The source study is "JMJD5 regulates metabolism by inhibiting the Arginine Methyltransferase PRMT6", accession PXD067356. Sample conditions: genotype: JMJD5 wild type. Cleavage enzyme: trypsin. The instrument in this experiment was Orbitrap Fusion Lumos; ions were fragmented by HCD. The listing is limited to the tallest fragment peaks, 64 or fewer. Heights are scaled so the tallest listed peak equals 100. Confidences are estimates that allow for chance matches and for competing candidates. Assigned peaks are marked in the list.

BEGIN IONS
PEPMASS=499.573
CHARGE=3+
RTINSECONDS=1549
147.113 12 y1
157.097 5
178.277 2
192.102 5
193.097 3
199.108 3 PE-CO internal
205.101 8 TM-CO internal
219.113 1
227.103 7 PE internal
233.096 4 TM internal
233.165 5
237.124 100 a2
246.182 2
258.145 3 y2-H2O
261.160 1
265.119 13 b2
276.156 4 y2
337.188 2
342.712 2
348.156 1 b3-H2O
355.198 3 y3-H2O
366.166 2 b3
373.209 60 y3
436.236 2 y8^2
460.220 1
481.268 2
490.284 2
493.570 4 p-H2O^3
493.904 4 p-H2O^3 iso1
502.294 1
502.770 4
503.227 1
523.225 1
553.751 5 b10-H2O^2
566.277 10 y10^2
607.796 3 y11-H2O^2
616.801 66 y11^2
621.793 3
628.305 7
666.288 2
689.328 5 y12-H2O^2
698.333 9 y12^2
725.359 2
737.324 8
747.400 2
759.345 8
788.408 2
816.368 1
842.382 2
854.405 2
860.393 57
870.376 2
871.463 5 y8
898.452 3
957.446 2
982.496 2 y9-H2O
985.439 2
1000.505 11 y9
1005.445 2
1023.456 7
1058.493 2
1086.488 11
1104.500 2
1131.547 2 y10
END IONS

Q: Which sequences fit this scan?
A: TYTMEGIRGDPEK [secure]